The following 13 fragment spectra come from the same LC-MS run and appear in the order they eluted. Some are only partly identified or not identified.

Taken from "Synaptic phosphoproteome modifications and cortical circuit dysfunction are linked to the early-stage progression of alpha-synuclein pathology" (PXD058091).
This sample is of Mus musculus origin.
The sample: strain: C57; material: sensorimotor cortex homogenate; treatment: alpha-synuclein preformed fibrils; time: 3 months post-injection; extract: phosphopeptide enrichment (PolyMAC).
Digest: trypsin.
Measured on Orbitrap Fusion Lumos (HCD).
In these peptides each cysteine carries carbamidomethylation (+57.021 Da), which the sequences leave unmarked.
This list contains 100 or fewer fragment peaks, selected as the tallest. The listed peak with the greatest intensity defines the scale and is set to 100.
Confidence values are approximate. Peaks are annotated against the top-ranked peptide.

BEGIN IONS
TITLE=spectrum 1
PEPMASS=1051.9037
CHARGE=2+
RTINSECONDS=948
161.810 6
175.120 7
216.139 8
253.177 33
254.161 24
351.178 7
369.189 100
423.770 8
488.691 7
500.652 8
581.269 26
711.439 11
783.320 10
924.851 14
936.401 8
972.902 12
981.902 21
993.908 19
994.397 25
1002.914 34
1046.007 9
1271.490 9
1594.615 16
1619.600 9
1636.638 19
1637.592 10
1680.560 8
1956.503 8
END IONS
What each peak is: {"y1 +R": 175.12, "b2 +RP": 254.16, "b3 +D": 369.19, "b5 +PD": 581.27, "y13-H3PO4": 1636.64, "b3-H2O": 351.18, "precursor-H3PO4(2+)": 1002.91}
Sequence: RPDPDS[+79.9663]DEDEDYERER
How sure: 45%
Alternative assignments: RPDPDSDEDEDY[+79.9663]ERER [45%]
The peaks do not settle the modification site.

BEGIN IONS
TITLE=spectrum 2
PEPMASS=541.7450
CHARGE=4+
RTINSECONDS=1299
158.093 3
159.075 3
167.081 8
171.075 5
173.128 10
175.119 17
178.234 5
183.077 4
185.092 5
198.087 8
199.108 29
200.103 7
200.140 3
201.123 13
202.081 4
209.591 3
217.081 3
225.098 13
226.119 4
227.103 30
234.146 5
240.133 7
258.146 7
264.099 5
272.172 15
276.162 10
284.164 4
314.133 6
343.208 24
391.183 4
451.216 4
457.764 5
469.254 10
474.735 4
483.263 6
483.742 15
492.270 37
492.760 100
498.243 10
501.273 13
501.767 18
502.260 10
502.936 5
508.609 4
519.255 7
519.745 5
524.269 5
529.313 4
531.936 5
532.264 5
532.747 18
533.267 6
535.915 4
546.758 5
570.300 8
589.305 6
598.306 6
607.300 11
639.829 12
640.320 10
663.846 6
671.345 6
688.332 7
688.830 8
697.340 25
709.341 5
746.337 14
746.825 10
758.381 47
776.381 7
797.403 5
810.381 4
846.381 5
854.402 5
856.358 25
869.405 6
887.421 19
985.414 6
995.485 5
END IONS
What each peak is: {"y3 +DEK": 391.18, "y8": 995.49, "y8(2+)": 498.24, "y12(2+)": 746.34, "y14(2+) +SL": 846.38, "y2-H2O": 258.15, "y9-H3PO4(2+)": 532.75, "y10-H3PO4(2+)": 589.31, "y11-H3PO4(2+)": 639.83, "y12-H3PO4(2+)": 697.34, "y14-H3PO4(2+)": 797.40, "b3-H2O": 198.09}
Sequence: GSAQESLDTIS[+79.9663]PKNQHDEK
How sure: 60%
Alternative assignments: GSAQESLDT[+79.9663]ISPKNQHDEK [25%]
The peaks do not settle the modification site.

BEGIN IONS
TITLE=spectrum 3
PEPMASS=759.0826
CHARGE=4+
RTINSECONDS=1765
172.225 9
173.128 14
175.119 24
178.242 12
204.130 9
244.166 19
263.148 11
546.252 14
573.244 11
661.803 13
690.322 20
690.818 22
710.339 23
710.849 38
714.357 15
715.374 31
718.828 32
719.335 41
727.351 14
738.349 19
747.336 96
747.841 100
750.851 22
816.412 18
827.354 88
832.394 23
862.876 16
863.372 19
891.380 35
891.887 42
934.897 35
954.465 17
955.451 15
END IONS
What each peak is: {"y1 +R": 175.12, "y15(2+)": 661.80, "y16(2+) +G": 690.32, "y17(2+) +G": 718.83, "y18(2+) +G": 747.34, "y19(2+) +C": 827.35, "y20(2+) +A": 862.88, "y21(2+) +G": 891.38, "y22(2+) +S": 934.90, "b13(2+)": 690.82, "y8-NH3": 714.36, "b7-NH3": 863.37, "b9-H3PO4": 954.47, "y17(2+) 13C": 719.34, "y18(2+) 13C": 747.84, "y21(2+) 13C": 891.89}
Sequence: LQDS[+79.9663]RSLDGLSGACGGGGSSSSGETGAGGGRR
How sure: 45%
Alternative assignments: LQDSRS[+79.9663]LDGLSGACGGGGSSSSGETGAGGGRR [40%]
The peaks do not settle the modification site.

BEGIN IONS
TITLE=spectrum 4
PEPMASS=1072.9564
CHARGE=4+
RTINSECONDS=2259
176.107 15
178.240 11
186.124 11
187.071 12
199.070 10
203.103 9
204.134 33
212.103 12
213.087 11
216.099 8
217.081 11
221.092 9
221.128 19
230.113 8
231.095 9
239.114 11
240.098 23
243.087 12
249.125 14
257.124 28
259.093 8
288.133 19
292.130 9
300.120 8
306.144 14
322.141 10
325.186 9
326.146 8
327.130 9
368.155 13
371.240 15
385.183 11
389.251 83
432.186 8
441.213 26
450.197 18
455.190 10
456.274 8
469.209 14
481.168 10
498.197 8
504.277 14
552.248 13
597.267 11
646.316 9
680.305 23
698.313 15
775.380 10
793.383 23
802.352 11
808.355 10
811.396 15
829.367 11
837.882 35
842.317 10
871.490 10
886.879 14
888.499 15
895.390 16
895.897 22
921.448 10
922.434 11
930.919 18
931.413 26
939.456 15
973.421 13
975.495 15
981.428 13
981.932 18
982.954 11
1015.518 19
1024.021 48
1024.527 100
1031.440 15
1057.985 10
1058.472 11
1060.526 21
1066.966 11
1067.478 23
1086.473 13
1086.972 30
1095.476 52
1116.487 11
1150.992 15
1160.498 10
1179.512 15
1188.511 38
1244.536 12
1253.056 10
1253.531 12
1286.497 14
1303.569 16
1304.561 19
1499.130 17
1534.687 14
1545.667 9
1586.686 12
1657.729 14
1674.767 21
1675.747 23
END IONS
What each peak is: {"y2 +GK": 204.13, "y4 +GK": 389.25, "y5 +D": 504.28, "y8 +RVE": 888.50, "y10 +GD": 1060.53, "y14": 1534.69, "y16(2+) +AS[+79.9663]": 886.88, "b2 +FT": 249.13, "b3 +G": 306.14, "b4 +Y": 469.21, "b5 +Q": 597.27, "b6 +T": 698.31, "b7 +I": 811.40, "b8 +Q": 939.46, "y2-H2O": 186.12, "y4-H2O": 371.24, "y15-H3PO4(2+)": 802.35, "y16-H3PO4": 1674.77, "y16-H3PO4(2+)": 837.88, "y17-H3PO4(2+)": 895.39, "y18-H3PO4(2+)": 930.92, "y19-H3PO4(2+)": 981.43, "y21-H3PO4(2+)": 1066.97, "y22-H3PO4(2+)": 1095.48, "y24-H3PO4(2+)": 1188.51, "y26-H3PO4(2+)": 1303.57, "b3-H2O": 288.13, "b6-H2O": 680.31, "b7-H2O": 793.38, "b8-H2O": 921.45, "b8-NH3": 922.43, "a2": 221.13, "a4": 441.21, "TGY internal": 322.14, "QQQ internal": 385.18, "TGYQ internal": 450.20, "y17-H3PO4(2+) 13C": 895.90, "y18-H3PO4(2+) 13C": 931.41, "y19-H3PO4(2+) 13C": 981.93}
Sequence: FTGYQTIQQQSSSETEGEGGNTADAS[+79.9663]SEEEGDRVEDGKGK
How sure: 80%
Alternative assignments: FTGYQTIQQQSSSETEGEGGNTADASS[+79.9663]EEEGDRVEDGKGK [15%]
The peaks do not settle the modification site.

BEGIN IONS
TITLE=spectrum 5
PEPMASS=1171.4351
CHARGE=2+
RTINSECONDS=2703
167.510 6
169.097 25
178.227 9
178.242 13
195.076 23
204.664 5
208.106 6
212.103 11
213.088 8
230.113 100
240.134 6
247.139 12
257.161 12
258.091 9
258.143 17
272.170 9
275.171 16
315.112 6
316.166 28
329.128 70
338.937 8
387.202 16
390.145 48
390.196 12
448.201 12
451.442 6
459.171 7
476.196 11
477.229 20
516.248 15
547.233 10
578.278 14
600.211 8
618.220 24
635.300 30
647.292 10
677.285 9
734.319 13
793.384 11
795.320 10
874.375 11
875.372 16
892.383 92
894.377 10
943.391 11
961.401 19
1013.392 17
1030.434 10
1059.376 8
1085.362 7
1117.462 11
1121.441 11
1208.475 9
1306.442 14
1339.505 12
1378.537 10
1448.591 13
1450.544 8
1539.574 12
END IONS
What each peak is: {"y2 +QK": 275.17, "y3 +D": 390.20, "y4 +S": 477.23, "y5 +T": 578.28, "y6 +G": 635.30, "y7 +C": 795.32, "y8 +P": 892.38, "y9 +S[+79.9663]": 1059.38, "y11 +SC": 1306.44, "b2 +TQ": 230.11, "b3 +C": 390.15, "y2-H2O": 257.16, "y2-NH3": 258.14, "y8-H2O": 874.38, "y9-H3PO4": 961.40, "y10-H3PO4": 1121.44, "y11-H3PO4": 1208.48, "y12-H3PO4": 1339.51, "y14-H3PO4": 1539.57, "b2-H2O": 212.10, "b2-NH3": 213.09, "PA internal": 169.10, "CP internal": 258.09, "PCG internal": 315.11, "PAF internal": 316.17, "CPA internal": 329.13, "PAFA internal": 387.20, "CPAF internal": 476.20, "PAFAE internal": 516.25, "PCGTSD internal": 618.22}
Sequence: TQCPAFAEMSCS[+79.9663]PCGTSDQK
How sure: 99%
Error: +1.5 ppm
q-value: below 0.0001

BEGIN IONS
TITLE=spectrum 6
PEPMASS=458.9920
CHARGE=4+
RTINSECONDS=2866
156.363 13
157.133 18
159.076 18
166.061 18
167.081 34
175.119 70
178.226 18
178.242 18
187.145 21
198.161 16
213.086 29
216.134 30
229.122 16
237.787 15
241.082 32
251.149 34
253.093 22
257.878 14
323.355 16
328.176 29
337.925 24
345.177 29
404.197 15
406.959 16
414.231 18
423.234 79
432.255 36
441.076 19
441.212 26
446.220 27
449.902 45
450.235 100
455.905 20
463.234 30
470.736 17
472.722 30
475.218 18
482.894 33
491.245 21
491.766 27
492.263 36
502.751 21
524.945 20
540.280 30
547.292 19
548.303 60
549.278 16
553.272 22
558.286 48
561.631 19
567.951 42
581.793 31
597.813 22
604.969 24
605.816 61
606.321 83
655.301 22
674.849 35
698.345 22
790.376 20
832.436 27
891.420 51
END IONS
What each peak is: {"y3 +THF": 404.20, "y6 +EKE": 790.38, "y7 +T": 891.42, "y7(2+)": 446.22, "y8(2+) +I": 502.75, "y10(2+) +SA": 581.79, "b5(2+)": 229.12, "b6 +T": 558.29, "b6-H2O": 540.28}
Sequence: VKGDGTISAITEKETHF
How sure: 90%
Error: +4.0 ppm
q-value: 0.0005

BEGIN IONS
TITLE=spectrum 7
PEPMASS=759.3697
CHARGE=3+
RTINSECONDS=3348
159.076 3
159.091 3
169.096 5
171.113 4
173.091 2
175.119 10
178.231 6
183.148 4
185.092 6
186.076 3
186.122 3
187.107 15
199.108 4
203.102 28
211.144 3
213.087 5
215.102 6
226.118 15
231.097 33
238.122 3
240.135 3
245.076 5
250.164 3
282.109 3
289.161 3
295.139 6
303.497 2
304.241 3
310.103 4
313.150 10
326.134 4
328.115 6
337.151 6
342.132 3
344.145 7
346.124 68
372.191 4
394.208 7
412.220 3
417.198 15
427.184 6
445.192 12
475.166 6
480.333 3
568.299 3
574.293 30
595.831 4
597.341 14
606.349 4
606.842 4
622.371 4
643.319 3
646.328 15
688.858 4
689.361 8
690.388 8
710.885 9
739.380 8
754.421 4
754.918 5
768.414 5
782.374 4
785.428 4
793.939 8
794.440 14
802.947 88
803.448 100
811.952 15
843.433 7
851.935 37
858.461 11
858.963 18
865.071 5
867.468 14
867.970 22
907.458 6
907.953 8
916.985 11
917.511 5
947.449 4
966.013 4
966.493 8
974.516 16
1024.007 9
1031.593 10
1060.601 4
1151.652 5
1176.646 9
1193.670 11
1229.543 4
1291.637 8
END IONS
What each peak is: {"y1 +R": 175.12, "y2 +N": 289.16, "y5 +PST": 574.29, "y11(2+)": 646.33, "y13(2+) +SV": 739.38, "y15(2+) +PQ": 851.94, "b2 +TE": 231.10, "b3 +D": 346.12, "b4 +V": 445.19, "y6-H3PO4": 643.32, "y11-H3PO4": 1193.67, "y11-H3PO4(2+)": 597.34, "y13-H3PO4(2+)": 690.39, "y14-H3PO4(2+)": 754.42, "y15-H3PO4(2+)": 802.95, "y16-H3PO4(2+)": 867.47, "y16-H2O(2+)": 907.46, "y18-H3PO4(2+)": 974.52, "b2-H2O": 213.09, "b3-H2O": 328.12, "b4-H2O": 427.18, "a2": 203.10, "a4": 417.20, "SV-H2O internal": 169.10, "PL-CO internal": 183.15, "PS internal": 185.09, "SV internal": 187.11, "PL internal": 211.14, "DV internal": 215.10, "PQ internal": 226.12, "ED internal": 245.08, "PQS-H2O internal": 295.14, "PQS internal": 313.15, "EDV-H2O internal": 326.13, "EDV internal": 344.15, "PQSV internal": 412.22, "y14-H3PO4(2+) 13C": 754.92, "y15-H3PO4(2+) 13C": 803.45, "y16-H3PO4(2+) 13C": 867.97, "y16-H2O(2+) 13C": 907.95}
Sequence: TEDVEPQSVPLLARS[+79.9663]PSTNR
How sure: 98%
Error: +1.2 ppm
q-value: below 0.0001

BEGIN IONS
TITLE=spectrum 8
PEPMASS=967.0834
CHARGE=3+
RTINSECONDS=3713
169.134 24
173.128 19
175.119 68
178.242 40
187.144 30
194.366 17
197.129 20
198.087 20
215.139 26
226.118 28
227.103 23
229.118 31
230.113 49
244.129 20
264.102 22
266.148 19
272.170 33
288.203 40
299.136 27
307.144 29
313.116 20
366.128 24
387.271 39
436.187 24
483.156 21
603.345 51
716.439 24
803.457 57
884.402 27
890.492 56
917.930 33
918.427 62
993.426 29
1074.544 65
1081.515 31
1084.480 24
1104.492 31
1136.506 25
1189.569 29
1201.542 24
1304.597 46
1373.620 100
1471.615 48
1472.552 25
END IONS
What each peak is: {"y1 +R": 175.12, "y2 +L": 288.20, "y3 +V": 387.27, "y5 +SE": 603.35, "y7 +SL": 803.46, "y8 +S": 890.49, "b2 +LT": 215.14, "y10-H3PO4": 1074.54, "y11-H3PO4": 1189.57, "y12-H3PO4": 1304.60, "b2-H2O": 197.13, "a2": 187.14, "LD internal": 229.12, "DK internal": 244.13}
Sequence: LTSNQSQGSALDKS[+79.9663]DDS[+79.9663]DSSLSEVLR
How sure: 45%
Alternative assignments: LTSNQSQGS[+79.9663]ALDKSDDS[+79.9663]DSSLSEVLR [25%]; LTSNQS[+79.9663]QGSALDKSDDS[+79.9663]DSSLSEVLR [20%]; LTS[+79.9663]NQSQGSALDKSDDS[+79.9663]DSSLSEVLR [5%]
The peaks do not settle the modification site.

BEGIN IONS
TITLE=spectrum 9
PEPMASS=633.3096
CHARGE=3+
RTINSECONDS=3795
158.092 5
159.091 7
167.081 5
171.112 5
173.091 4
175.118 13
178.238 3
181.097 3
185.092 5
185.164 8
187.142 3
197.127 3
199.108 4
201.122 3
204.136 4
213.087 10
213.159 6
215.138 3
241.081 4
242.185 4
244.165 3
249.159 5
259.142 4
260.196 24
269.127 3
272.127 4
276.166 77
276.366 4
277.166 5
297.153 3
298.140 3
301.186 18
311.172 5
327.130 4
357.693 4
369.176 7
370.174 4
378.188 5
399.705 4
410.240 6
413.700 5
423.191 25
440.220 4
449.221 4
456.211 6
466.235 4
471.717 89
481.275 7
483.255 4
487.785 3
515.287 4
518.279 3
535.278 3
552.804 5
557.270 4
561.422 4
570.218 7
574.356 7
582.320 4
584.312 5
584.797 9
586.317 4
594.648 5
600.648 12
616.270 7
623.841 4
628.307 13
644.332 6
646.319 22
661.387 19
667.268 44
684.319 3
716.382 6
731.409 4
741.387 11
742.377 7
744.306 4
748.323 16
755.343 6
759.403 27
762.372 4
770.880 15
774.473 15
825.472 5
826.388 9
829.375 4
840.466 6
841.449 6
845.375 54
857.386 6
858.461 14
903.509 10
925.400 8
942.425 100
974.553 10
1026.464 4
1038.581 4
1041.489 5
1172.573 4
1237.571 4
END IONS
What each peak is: {"y2 +LK": 260.20, "y5 +AKD": 574.36, "y6 +S": 661.39, "y7 +L": 774.47, "y8 +E": 903.51, "y9 +A": 974.55, "y9(2+)": 487.79, "y14(2+)": 716.38, "b5(2+)": 327.13, "y2-H2O": 242.19, "b2-H3PO4": 241.08, "b3-H3PO4": 369.18, "b3-H3PO4(2+)": 185.09, "b4-H3PO4": 456.21, "b6-H3PO4": 684.32, "b7-H3PO4(2+)": 378.19, "b8-H3PO4": 826.39, "b8-H3PO4(2+)": 413.70, "b9-H3PO4(2+)": 449.22, "b10-H3PO4": 1026.46, "b15-H3PO4(2+)": 770.88, "precursor-H3PO4(3+)": 600.65}
Sequence: [+42.0106]-S[+79.9663]EKSVEAAAELSAKDLK
How sure: 98%
Error: -0.6 ppm
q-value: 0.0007

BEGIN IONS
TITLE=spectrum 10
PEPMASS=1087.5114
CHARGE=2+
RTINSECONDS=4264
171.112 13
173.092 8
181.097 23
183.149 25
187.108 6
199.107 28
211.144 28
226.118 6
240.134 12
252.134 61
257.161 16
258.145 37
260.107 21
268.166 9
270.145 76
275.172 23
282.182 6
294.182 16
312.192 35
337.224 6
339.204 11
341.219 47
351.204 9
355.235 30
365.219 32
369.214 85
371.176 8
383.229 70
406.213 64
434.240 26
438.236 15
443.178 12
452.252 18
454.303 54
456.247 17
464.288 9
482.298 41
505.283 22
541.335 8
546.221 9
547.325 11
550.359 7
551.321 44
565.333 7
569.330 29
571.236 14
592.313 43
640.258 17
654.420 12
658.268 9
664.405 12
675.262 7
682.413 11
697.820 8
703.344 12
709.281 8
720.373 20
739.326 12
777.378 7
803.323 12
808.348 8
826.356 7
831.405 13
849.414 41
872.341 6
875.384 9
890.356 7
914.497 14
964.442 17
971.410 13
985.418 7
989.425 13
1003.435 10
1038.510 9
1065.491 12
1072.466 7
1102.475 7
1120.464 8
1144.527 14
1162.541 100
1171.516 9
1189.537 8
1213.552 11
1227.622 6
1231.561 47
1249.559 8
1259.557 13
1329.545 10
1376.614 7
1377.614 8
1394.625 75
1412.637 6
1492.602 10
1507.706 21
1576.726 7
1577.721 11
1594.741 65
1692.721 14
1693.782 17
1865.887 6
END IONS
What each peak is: {"y2 +QK": 275.17, "y3 +M": 406.21, "y4 +V": 505.28, "y5 +S": 592.31, "y6 +Q": 720.37, "y7 +E": 849.41, "y8 +D": 964.44, "y9 +T": 1065.49, "y10 +P": 1162.54, "y11 +S[+79.9663]": 1329.55, "y12 +Y": 1492.60, "y14 +SL": 1692.72, "b2 +LP": 211.14, "b3 +T": 312.19, "b4 +A": 383.23, "b5 +V": 482.30, "b6 +S": 569.33, "b7 +L": 682.41, "y2-H2O": 257.16, "y2-NH3": 258.15, "y6-NH3": 703.34, "y7-H2O": 831.41, "y10-H2O": 1144.53, "y11-H3PO4": 1231.56, "y12-H3PO4": 1394.63, "y12-H3PO4(2+)": 697.82, "y13-H3PO4": 1507.71, "y14-H3PO4": 1594.74, "y17-H3PO4": 1865.89, "b3-H2O": 294.18, "b4-H2O": 365.22, "b5-H2O": 464.29, "b6-H2O": 551.32, "b7-H2O": 664.41, "b9-H3PO4": 914.50, "b12-H3PO4": 1227.62, "a2": 183.15, "a4": 355.24, "a5": 454.30, "a6": 541.34, "a7": 654.42, "AV internal": 171.11, "TA internal": 173.09, "PT-H2O internal": 181.10, "VS internal": 187.11, "PT internal": 199.11, "PTA-H2O internal": 252.13, "MQ internal": 260.11, "PTA internal": 270.15, "PTAV internal": 369.21, "PTDE internal": 443.18, "PTAVS internal": 456.25, "PTDEQ internal": 571.24, "PTDEQS internal": 658.27}
Sequence: LPTAVSLYS[+79.9663]PTDEQSVMQK
How sure: 99%
Error: +3.1 ppm
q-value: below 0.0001

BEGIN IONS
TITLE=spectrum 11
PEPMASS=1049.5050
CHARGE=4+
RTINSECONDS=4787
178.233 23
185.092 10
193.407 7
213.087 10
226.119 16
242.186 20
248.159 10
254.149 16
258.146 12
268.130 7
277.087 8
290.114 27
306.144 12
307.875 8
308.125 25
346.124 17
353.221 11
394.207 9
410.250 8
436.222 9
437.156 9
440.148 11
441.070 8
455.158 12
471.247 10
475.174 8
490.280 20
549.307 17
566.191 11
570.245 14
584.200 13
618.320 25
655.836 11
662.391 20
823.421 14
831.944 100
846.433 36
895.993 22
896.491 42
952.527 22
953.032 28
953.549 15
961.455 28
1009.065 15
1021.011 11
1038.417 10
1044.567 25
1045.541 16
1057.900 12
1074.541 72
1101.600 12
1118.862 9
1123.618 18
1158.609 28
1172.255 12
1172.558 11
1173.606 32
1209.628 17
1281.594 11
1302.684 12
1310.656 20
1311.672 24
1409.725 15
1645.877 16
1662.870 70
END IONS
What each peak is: {"y5": 618.32, "y7 +ID": 846.43, "y8 +D": 961.46, "y9 +I": 1074.54, "y10 +V": 1173.61, "y11 +H": 1310.66, "y11(2+)": 655.84, "y12 +V": 1409.73, "y15 +PGV": 1662.87, "y15(2+)": 831.94, "y16(2+) +K": 895.99, "y17(2+) +L": 952.53, "y18(2+) +I": 1009.07, "y23(2+)": 1302.68, "b3 +GSY": 308.13, "b4 +M[+15.9949]": 455.16, "b5 +E": 584.20, "y2-H2O": 258.15, "y15-NH3": 1645.88, "y15-NH3(2+)": 823.42, "b3-H2O": 290.11, "b4-H2O": 437.16, "b5-H2O": 566.19, "LK internal": 242.19, "PGV internal": 254.15, "TED internal": 346.12, "YM[+15.9949]E internal": 440.15, "EDLI internal": 471.25, "y16(2+) 13C": 896.49, "y17(2+) 13C": 953.03}
Sequence: GSYM[+15.9949]EVEDNRS[+79.9663]QVETEDLILKPGVVHVIDIDRGEEK
How sure: 75%
Alternative assignments: GSYM[+15.9949]EVEDNRSQVET[+79.9663]EDLILKPGVVHVIDIDRGEEK [15%]
The peaks do not settle the modification site.

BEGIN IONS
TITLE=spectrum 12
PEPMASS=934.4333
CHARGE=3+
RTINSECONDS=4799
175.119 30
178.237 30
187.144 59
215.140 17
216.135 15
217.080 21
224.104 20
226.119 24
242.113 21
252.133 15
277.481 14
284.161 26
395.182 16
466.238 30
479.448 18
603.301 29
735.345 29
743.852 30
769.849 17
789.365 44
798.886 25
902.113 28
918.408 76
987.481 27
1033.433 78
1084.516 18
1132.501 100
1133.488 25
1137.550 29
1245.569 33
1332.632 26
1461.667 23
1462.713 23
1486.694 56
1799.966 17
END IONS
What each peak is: {"y1 +R": 175.12, "y4 +SFG": 466.24, "y5 +H": 603.30, "y7 +GE": 789.37, "y7(2+)": 395.18, "y8 +E": 918.41, "y9 +D": 1033.43, "y10 +V": 1132.50, "y12 +SI": 1332.63, "y14 +PG": 1486.69, "y14(2+)": 743.85, "b2 +TL": 215.14, "b13(2+)": 735.35, "b3-H3PO4": 284.16, "b14-H2O(2+)": 769.85, "a2": 187.14, "SK internal": 216.14, "DT internal": 217.08, "PGS-H2O internal": 224.10, "QP internal": 226.12, "PGS internal": 242.11}
Sequence: TLS[+79.9663]FDTSKLNQPGSIVDEGEHSFGR
How sure: 55%
Alternative assignments: TLSFDTS[+79.9663]KLNQPGSIVDEGEHSFGR [30%]; TLSFDT[+79.9663]SKLNQPGSIVDEGEHSFGR [15%]
The peaks do not settle the modification site.

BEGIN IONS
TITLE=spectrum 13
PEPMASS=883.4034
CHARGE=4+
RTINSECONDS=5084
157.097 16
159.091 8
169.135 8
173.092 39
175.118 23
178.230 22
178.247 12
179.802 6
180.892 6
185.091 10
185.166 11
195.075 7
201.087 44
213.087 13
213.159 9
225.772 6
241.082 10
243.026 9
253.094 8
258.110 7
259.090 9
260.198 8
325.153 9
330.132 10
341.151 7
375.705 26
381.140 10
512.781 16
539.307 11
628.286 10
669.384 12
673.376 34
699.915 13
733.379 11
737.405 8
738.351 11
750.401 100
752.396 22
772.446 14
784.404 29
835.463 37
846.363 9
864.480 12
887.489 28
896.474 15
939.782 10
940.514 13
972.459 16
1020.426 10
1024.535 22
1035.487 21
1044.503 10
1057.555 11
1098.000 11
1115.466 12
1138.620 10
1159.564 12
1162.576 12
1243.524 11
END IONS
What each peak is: {"y1 +R": 175.12, "y4 +QVH": 539.31, "y6 +PN": 750.40, "y6(2+)": 375.71, "b2 +SP": 185.09, "b6": 669.38, "b7 +D": 784.40, "b9 +PY": 1044.50, "b10 +D": 1159.56, "y6-NH3": 733.38, "a2": 157.10, "imm. W": 159.09}
Sequence: SPWGKLDPYDSSEDDKEYVGFAT[+79.9663]LPNQVHR
How sure: 50%
Alternative assignments: SPWGKLDPYDSSEDDKEY[+79.9663]VGFATLPNQVHR [15%]; SPWGKLDPYDSS[+79.9663]EDDKEYVGFATLPNQVHR [10%]; SPWGKLDPYDS[+79.9663]SEDDKEYVGFATLPNQVHR [10%]
The peaks do not settle the modification site.